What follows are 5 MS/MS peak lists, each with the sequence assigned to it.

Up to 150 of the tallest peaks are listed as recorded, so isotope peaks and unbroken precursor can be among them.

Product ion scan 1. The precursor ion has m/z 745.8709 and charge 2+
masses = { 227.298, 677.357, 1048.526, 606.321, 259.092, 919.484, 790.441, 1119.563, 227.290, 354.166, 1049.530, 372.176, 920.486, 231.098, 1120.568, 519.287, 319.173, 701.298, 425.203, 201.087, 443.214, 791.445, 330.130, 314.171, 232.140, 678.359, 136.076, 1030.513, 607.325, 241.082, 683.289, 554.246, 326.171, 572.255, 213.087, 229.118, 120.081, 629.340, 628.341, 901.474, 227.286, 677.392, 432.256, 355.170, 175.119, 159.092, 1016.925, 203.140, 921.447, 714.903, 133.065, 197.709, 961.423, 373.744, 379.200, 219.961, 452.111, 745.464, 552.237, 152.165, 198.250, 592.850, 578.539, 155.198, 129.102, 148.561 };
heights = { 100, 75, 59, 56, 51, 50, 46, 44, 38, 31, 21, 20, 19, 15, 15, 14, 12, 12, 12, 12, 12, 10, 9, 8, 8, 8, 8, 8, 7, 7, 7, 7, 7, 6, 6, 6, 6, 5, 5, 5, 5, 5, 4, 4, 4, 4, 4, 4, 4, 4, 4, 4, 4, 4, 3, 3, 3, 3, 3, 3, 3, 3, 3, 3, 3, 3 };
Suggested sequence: EELAEELASSLSGR (confident, 99%)
Peak assignments: y1+ +R = 175.119, y2+ +G = 232.140, y3+ +S = 319.173, y4+ +L = 432.256, y5+ +S = 519.287, y6+ +S = 606.321, y7+ +A = 677.357, y8+ +L = 790.441, y9+ +E = 919.484, y10+ +E = 1048.526, y11+ +A = 1119.563, b2+ +EE = 259.092, b3+ +L = 372.176, b4+ +A = 443.214, b5+ +E = 572.255, b6+ +E = 701.298, y9-H2O+ = 901.474, y10-H2O+ = 1030.513, b2-H2O+ = 241.082, b3-H2O+ = 354.166, b4-H2O+ = 425.203, b5-H2O+ = 554.246, b6-H2O+ = 683.289, a2+ = 231.098, int. AE = 201.087, int. ELA = 314.171, int. AEE = 330.130, b3-H2O+ isotope = 355.170, y6+ isotope = 607.325, y7+ isotope = 678.359, y8+ isotope = 791.445, y9+ isotope = 920.486, y10+ isotope = 1049.530, y11+ isotope = 1120.568

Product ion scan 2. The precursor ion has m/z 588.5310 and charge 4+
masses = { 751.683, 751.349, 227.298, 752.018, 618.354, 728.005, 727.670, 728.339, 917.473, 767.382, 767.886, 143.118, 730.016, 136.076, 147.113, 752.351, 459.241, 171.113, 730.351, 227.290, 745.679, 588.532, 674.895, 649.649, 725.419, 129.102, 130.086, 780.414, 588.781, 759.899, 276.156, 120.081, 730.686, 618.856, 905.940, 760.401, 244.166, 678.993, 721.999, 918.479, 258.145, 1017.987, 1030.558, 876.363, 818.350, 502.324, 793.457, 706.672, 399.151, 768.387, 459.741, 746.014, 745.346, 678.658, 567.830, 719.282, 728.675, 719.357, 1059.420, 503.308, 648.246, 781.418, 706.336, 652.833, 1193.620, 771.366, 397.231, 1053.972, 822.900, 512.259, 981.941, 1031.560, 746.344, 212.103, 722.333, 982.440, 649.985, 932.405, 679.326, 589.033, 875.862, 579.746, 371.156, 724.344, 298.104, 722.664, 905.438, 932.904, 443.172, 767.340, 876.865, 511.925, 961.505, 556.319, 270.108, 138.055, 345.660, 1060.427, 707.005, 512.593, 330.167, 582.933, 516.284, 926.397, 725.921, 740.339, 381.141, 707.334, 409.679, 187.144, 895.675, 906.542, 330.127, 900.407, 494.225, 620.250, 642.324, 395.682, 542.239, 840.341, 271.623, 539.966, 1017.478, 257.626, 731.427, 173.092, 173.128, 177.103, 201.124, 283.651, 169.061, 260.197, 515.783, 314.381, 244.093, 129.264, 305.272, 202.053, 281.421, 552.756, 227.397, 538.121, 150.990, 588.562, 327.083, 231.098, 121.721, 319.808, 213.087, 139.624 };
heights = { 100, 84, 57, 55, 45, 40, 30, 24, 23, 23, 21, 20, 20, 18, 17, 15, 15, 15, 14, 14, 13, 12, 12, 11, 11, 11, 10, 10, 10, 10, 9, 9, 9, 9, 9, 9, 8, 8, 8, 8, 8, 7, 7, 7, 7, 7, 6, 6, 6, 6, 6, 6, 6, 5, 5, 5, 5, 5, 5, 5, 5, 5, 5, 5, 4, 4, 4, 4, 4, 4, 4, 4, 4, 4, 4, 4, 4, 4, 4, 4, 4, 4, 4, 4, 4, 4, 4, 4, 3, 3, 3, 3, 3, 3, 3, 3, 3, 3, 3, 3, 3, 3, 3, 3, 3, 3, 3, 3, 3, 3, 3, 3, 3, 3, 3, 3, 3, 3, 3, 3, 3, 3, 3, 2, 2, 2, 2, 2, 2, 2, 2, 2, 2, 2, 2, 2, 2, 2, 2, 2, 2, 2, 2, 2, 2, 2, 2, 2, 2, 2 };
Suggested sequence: VAM[Oxidation]SHFEPNEYIHYDLLEK (confident, 99%)
Peak assignments: y1+ +K = 147.113, y2+ +E = 276.156, y4+ +LL = 502.324, y6+ +YD = 780.414, y7+ +H = 917.473, y7++ = 459.241, y8+ +I = 1030.558, y8++ = 515.783, y9+ +Y = 1193.620, y12++ +PNE = 767.382, y12+++ = 511.925, y14++ +FE = 905.438, y15+++ +H = 649.649, y16++ +S = 1017.478, y16+++ = 678.658, y17+++ +M[Oxidation] = 727.670, y18+++ +A = 751.349, b2+ +VA = 171.113, b5+ +M[Oxidation]SH = 542.239, b5++ = 271.623, b7+ +FE = 818.350, b7++ = 409.679, b10++ +PNE = 579.746, b16++ = 981.941, y1-H2O+ = 129.102, y1-NH3+ = 130.086, y2-H2O+ = 258.145, y10-H2O++ = 652.833, y13-H2O++ = 822.900, a2+ = 143.118, parent++++ = 588.532, int. PN = 212.103, int. NE = 244.093, int. AM[Oxidation]SH = 443.172, immonium F = 120.081, immonium Y = 136.076, y7++ isotope = 459.741, y12+++ isotope = 512.259, y12+++ 2nd isotope = 512.593, y8++ isotope = 516.284, parent++++ isotope = 588.781, parent++++ 2nd isotope = 589.033, y15+++ isotope = 649.985, y16+++ isotope = 678.993, y16+++ 2nd isotope = 679.326, y17+++ isotope = 728.005, y17+++ 2nd isotope = 728.339, y17+++ 3rd isotope = 728.675, y18+++ isotope = 751.683, y18+++ 2nd isotope = 752.018, y18+++ 3rd isotope = 752.351, y12++ isotope = 767.886, y12++ 2nd isotope = 768.387, y6+ isotope = 781.418, y7+ isotope = 918.479, b16++ isotope = 982.440, y8+ isotope = 1031.560

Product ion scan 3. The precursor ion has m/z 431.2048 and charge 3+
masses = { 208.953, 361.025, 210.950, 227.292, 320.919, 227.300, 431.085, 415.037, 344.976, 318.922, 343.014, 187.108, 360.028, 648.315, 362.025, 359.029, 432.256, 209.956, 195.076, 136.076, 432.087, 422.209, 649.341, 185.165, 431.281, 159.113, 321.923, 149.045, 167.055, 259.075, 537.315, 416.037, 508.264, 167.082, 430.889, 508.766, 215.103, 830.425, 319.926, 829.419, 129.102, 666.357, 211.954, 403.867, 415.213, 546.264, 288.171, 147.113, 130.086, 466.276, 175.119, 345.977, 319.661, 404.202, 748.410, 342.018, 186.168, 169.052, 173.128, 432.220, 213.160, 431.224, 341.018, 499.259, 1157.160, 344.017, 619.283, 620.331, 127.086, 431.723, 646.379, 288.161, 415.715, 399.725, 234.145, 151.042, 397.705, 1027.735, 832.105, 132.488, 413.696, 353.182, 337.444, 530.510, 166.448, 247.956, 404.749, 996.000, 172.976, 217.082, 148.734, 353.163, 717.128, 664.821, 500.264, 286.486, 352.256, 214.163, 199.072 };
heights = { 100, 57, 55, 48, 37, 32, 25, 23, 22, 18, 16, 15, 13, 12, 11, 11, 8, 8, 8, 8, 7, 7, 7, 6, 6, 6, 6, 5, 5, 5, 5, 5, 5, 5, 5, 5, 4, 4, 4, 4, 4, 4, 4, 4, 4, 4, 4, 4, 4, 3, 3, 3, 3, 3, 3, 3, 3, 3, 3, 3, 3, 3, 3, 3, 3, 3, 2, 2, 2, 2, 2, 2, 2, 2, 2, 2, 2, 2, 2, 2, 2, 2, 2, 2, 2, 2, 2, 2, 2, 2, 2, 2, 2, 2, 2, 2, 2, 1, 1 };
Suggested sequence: EM[Oxidation]SVYEAYRK (fairly confident, 90%)
Peak assignments: y1+ +K = 147.113, y3+ +YR = 466.276, y4+ +A = 537.315, y5+ +E = 666.357, y6+ +Y = 829.419, y6++ = 415.213, y8++ +SV = 508.264, y1-H2O+ = 129.102, y1-NH3+ = 130.086, y8-H2O++ = 499.259, b2-H2O+ = 259.075, immonium Y = 136.076, y6++ isotope = 415.715, y8++ isotope = 508.766

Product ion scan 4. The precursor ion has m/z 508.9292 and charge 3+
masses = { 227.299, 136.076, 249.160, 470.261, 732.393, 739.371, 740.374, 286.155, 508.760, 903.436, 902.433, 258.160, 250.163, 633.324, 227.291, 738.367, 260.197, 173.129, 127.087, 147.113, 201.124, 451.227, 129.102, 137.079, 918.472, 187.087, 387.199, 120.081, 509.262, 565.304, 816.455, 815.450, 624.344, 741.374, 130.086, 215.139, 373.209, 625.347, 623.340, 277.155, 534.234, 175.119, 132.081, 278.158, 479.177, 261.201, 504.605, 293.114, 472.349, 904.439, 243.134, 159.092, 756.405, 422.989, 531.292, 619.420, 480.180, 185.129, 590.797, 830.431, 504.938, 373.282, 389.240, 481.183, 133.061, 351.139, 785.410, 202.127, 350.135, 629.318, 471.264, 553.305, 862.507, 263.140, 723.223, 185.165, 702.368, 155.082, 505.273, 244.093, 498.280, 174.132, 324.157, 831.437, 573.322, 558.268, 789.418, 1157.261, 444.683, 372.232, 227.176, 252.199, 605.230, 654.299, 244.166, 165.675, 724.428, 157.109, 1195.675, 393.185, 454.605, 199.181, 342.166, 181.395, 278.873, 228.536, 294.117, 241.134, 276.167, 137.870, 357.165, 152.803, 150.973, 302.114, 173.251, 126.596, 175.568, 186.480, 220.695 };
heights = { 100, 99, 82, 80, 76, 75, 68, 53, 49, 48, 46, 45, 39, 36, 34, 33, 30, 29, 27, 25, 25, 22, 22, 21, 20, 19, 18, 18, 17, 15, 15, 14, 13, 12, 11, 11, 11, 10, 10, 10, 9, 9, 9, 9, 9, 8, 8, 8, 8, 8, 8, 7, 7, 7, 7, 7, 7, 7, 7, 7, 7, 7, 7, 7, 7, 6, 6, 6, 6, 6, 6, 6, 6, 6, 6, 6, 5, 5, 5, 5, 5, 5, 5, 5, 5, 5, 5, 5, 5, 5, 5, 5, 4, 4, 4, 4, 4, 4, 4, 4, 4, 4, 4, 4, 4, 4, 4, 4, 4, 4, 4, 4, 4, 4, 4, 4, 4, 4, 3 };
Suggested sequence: RTEM[Oxidation]ENEFVLIK (fairly confident, 90%)
Peak assignments: y1+ +K = 147.113, y2+ +I = 260.197, y3+ +L = 373.282, y4+ +V = 472.349, y5+ +F = 619.420, y7+ +NE = 862.507, b2+ +RT = 258.160, b3+ +E = 387.199, b4+ +M[Oxidation] = 534.234, y1-H2O+ = 129.102, y1-NH3+ = 130.086, b2-NH3+ = 241.134, b7-H2O++ = 444.683, immonium F = 120.081, y2+ isotope = 261.201
Probably co-isolated: VWVYPPEK/2 at m/z 509.27, with b2+ = 286.155, y3+ = 373.209, y4+ = 470.261, y5+ = 633.324, y6+ = 732.393, y7+ = 918.472

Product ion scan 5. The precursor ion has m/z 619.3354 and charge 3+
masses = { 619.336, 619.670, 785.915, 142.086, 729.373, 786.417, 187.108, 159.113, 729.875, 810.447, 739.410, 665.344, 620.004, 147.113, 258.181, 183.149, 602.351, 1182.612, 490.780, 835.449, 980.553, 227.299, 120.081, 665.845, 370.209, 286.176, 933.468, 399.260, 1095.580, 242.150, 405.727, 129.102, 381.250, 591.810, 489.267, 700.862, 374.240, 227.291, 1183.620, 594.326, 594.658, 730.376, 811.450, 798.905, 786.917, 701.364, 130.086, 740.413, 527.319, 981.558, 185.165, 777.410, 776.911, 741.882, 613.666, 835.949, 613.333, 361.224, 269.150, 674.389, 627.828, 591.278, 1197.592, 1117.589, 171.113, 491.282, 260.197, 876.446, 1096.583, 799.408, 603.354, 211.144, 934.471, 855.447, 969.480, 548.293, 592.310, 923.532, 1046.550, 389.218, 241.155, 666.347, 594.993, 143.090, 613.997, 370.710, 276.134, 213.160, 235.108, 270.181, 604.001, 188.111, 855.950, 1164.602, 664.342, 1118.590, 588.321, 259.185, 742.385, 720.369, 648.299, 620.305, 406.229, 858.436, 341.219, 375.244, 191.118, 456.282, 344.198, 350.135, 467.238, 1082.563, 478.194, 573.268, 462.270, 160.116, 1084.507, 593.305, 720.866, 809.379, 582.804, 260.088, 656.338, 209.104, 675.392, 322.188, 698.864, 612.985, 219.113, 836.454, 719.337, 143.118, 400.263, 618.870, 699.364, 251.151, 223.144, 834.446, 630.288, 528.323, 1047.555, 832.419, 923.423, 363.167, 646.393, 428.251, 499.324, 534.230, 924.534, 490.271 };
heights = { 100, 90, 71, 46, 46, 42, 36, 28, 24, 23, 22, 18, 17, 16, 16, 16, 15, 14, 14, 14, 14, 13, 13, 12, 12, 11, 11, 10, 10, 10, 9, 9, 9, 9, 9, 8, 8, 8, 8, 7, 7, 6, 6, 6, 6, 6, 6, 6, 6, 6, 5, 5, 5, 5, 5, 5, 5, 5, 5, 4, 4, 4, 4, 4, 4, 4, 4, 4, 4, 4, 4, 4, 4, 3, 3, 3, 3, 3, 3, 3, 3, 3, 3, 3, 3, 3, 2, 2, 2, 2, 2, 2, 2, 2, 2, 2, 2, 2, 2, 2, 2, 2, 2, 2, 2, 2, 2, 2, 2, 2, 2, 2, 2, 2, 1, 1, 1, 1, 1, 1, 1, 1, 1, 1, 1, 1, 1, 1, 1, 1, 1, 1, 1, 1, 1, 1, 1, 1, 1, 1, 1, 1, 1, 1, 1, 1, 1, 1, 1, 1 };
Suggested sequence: IHVC[Carbamidomethyl]LYFIAPTGHSLK (fairly confident, 90%)
Peak assignments: y1+ +K = 147.113, y2+ +L = 260.197, y7+ = 739.410, y7++ = 370.209, y8+ +A = 810.447, y8++ = 405.727, y9+ +I = 923.532, y9++ = 462.270, b2+ +IH = 251.151, b7+ = 933.468, b7++ = 467.238, b8+ +I = 1046.550, b9+ +A = 1117.589, b14++ = 798.905, b15++ +L = 855.447, y1-H2O+ = 129.102, y1-NH3+ = 130.086, parent-H2O+++ = 613.333, parent+++ = 619.336, immonium F = 120.081, y7++ isotope = 370.710, y8++ isotope = 406.229, parent-H2O+++ isotope = 613.666, parent-H2O+++ 2nd isotope = 613.997, parent+++ isotope = 619.670, parent+++ 2nd isotope = 620.004, y7+ isotope = 740.413, b14++ isotope = 799.408, y8+ isotope = 811.450, b15++ isotope = 855.950, y9+ isotope = 924.534, b7+ isotope = 934.471, b8+ isotope = 1047.555, b9+ isotope = 1118.590

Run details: In terms of species, the sample is from Homo sapiens. The digesting enzyme was trypsin. Instrument and fragmentation method: Orbitrap Exploris 480, HCD.